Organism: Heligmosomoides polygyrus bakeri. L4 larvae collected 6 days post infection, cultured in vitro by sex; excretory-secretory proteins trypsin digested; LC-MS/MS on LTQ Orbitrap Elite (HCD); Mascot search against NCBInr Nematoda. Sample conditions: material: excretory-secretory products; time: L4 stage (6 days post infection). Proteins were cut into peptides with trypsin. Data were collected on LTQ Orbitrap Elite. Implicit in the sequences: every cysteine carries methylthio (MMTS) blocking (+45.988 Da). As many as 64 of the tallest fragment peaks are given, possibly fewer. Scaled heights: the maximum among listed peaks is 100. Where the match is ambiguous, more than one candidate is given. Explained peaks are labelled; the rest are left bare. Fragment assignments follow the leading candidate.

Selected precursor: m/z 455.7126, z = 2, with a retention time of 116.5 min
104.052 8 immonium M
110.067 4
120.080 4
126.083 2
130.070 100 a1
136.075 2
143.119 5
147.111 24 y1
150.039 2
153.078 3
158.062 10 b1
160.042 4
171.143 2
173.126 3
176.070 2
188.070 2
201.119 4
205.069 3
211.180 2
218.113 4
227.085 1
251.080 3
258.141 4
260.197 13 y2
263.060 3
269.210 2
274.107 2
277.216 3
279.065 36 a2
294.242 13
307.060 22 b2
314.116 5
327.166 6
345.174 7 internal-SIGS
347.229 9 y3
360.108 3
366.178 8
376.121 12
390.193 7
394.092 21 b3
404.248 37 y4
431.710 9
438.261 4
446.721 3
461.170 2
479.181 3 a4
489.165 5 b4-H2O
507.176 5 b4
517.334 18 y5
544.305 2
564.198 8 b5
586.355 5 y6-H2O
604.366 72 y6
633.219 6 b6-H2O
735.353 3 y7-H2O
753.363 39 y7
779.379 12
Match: [+26.0157]-MCSIGSLK 90%
PTMs: an acetaldehyde adduct on the N-terminus
Theoretical neutral mass: 909.4122 Da
Error: -1.7 ppm
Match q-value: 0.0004